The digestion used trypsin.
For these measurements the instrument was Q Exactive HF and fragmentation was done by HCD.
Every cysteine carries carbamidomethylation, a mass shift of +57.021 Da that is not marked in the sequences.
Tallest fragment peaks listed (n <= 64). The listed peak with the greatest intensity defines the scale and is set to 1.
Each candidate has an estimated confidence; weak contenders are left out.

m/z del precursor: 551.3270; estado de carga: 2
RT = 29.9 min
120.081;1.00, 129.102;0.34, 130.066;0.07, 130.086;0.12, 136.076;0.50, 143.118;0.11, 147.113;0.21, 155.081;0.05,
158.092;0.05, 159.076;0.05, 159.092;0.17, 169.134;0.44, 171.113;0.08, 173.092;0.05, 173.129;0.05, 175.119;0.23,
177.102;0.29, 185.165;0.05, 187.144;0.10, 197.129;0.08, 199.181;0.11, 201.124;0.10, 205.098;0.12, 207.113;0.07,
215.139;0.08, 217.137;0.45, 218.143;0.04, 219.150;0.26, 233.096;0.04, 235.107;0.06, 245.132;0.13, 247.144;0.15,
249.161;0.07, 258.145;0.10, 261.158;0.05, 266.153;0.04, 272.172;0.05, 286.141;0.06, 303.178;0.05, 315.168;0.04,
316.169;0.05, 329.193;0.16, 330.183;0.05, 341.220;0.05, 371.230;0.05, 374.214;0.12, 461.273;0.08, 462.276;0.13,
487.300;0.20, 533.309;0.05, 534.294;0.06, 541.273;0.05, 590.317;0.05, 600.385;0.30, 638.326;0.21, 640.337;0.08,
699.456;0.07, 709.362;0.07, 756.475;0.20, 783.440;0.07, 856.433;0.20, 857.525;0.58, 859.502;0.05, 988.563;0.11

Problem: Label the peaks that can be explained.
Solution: 158.092 = y1-17, 175.119 = y1, 217.137 = a2, 245.132 = b2, 258.145 = internal-TGV, 303.178 = y3, 371.230 = internal-TGVI, 374.214 = y4, 487.300 = y5, 600.385 = y6, 699.456 = y7, 756.475 = y8, 857.525 = y9, 988.563 = y10

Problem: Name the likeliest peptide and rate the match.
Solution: IMTGVILAAGR
ID confidence: almost certain

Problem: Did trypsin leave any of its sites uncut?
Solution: None.

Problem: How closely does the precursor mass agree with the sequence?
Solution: The theoretical value, m/z 551.3261, yields a relative error of +1.7 ppm.